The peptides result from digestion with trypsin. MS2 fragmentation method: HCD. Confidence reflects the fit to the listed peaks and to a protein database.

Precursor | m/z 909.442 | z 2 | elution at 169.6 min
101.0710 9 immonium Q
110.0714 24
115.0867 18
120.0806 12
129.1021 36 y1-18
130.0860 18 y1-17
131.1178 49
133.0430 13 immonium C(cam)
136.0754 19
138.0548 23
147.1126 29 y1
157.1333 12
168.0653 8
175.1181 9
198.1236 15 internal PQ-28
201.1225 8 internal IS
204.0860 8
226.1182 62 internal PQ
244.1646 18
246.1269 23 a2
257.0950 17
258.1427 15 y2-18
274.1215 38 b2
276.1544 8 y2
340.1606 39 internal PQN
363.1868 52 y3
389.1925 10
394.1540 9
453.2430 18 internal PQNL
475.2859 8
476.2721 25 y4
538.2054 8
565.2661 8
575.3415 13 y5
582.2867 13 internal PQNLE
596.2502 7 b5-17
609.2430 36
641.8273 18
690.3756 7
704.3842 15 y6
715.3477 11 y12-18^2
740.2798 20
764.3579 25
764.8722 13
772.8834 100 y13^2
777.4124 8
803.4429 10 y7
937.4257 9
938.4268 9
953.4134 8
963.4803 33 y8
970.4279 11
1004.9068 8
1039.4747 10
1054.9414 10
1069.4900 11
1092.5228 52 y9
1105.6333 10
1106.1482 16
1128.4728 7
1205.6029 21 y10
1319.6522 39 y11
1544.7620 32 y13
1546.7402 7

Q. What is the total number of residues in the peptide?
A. Length: 15 residues.

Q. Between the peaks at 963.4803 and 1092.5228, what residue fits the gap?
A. The gap is 129.0425, which matches glutamate (E), residue mass 129.0426.

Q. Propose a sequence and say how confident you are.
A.
#1 LC[+57.0215]PQNLEC[+57.0215]VEVISEK (very high)

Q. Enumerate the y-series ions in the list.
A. y1, y2, y3, y4, y5, y6, y7, y8, y9, y10, y11 and y13.

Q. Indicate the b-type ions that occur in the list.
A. b2.

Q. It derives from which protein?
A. Spermatogenesis-associated protein 31H1 (SPATA31H1, Q68DN1), residues 311 to 325.

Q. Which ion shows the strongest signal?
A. The peak at m/z 772.8834 is y13^2: the last 13 residues (PQNLECVEVISEK), charge 2+.